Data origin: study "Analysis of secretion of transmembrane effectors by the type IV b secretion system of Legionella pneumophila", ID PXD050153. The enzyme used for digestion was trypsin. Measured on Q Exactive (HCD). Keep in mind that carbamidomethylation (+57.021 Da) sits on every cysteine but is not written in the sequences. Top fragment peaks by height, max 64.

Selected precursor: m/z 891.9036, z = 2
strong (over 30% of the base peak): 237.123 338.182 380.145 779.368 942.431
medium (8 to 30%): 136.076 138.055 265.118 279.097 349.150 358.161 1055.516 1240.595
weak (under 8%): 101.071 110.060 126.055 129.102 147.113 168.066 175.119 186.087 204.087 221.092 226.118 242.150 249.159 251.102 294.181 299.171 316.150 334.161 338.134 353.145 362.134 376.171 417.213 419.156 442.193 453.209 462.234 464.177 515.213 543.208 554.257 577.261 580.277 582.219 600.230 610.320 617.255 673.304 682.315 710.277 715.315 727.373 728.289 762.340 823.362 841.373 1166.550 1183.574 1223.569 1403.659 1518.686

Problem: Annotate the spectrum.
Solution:
175.119 → y1+
338.182 → y2+
453.209 → y3+
554.257 → y4+
682.315 → y5+
779.368 → y6+
942.431 → y7+
1055.516 → y8+
1183.574 → y9+
1240.595 → y10+
1403.659 → y11+
1518.686 → y12+
265.118 → b2+
380.145 → b3+
543.208 → b4+
600.230 → b5+
728.289 → b6+
841.373 → b7+
762.340 → y6-NH3+
1166.550 → y9-NH3+
1223.569 → y10-NH3+
362.134 → b3-H2O+
582.219 → b5-H2O+
710.277 → b6-H2O+
823.362 → b7-H2O+
237.123 → a2+
515.213 → a4+
186.087 → int(GQ)
221.092 → int(YG)
226.118 → int(PQ)
242.150 → int(QL)
251.102 → int(YD-CO)
279.097 → int(YD)
299.171 → int(GQL)
349.150 → int(YGQ)
442.193 → int(PQTD)
462.234 → int(YGQL)
464.177 → int(DYGQ)
101.071 → immonium Q
136.076 → immonium Y

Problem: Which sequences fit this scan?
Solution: TYDYGQLYPQTDYR - 99%

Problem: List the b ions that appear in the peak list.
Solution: b2, b3, b4, b5, b6 and b7.

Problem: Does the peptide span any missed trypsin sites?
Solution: None present.

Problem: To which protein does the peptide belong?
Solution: SPOR domain-containing protein (JBJ86_07560, A0A2S6F6M3), residues 36 to 49; number of other genes with the same peptide: 1.

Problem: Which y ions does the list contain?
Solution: y1, y2, y3, y4, y5, y6, y7, y8, y9, y10, y11 and y12.